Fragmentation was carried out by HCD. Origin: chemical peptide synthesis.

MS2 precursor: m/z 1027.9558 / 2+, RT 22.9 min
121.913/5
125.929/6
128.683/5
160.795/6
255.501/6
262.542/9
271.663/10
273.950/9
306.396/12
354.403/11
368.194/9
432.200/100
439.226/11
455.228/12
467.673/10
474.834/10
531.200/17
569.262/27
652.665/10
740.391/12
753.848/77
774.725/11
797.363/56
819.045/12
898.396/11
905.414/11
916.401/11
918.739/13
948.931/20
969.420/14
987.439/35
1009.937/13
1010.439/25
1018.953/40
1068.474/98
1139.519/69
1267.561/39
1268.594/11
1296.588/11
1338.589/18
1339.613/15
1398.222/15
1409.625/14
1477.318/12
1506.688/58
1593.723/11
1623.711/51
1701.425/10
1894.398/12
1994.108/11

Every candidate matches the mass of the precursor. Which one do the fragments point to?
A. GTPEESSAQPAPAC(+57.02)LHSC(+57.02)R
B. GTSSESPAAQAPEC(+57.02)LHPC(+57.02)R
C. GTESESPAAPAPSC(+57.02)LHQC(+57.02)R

B fits best. Tally of matched b and y ions: 2 for A, 16 for B and 2 for C.

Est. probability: 0.99
Ion assignments:
ion	m/z
y3	432.200
y8	1068.474
y13^2	753.848
y9	1139.519
y13	1506.688
y14^2	797.363
b16	1623.711
p-18^2	1018.953
y10	1267.561
b11	987.439
y4	569.262
y17^2	948.931
y11	1338.589
b6-18	531.200
b11-18	969.420
y12	1409.625
y16^2	905.414
b10	916.401
y14	1593.723
b10-18	898.396
int(PAAQ)	368.194